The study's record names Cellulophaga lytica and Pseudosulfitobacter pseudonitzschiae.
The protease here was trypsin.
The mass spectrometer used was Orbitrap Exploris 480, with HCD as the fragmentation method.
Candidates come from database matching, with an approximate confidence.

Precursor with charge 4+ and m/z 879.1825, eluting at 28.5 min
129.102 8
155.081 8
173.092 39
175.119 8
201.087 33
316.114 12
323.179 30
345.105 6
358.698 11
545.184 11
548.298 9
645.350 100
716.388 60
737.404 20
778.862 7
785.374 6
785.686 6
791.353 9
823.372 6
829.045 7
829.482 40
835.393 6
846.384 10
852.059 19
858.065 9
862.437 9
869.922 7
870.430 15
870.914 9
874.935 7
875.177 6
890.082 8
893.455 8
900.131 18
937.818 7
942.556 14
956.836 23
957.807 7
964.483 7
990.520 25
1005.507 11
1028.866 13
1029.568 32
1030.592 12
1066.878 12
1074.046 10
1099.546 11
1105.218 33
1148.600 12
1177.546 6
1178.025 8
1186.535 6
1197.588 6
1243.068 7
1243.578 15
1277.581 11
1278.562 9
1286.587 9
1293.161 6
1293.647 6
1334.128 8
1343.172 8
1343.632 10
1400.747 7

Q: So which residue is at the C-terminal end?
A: R = arginine.

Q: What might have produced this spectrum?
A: AEDNDTGILSTHLHSEGQHAEELSLIAPGMGKR (confidence 0.99)

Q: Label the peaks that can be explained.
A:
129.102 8 ?
155.081 8 int. PG
173.092 39 a2
175.119 8 y1
201.087 33 b2
316.114 12 b3
323.179 30 y6++
345.105 6 int. DND
358.698 11 y7++
545.184 11 b5
548.298 9 y5
645.350 100 y6
716.388 60 y7
737.404 20 ?
778.862 7 ?
785.374 6 ?
785.686 6 ?
791.353 9 b22+++
823.372 6 ?
829.045 7 b23+++
829.482 40 y8
835.393 6 ?
846.384 10 ?
852.059 19 ?
858.065 9 b24+++
862.437 9 y24+++
869.922 7 ?
870.430 15 ?
870.914 9 ?
874.935 7 prec-NH3++++
875.177 6 ?
890.082 8 ?
893.455 8 ?
900.131 18 y25+++
937.818 7 y26+++
942.556 14 y9
956.836 23 y27+++
957.807 7 ?
964.483 7 ?
990.520 25 y28+++
1005.507 11 y19++
1028.866 13 y29+++
1029.568 32 ?
1030.592 12 ?
1066.878 12 y30+++
1074.046 10 y20++
1099.546 11 ?
1105.218 33 y31+++
1148.600 12 ?
1177.546 6 ?
1178.025 8 b22-NH3++
1186.535 6 b22++
1197.588 6 ?
1243.068 7 b23++
1243.578 15 b23++ isotope
1277.581 11 b24-H2O++
1278.562 9 ?
1286.587 9 b24++
1293.161 6 y24++
1293.647 6 ?
1334.128 8 b25-H2O++
1343.172 8 ?
1343.632 10 ?
1400.747 7 y13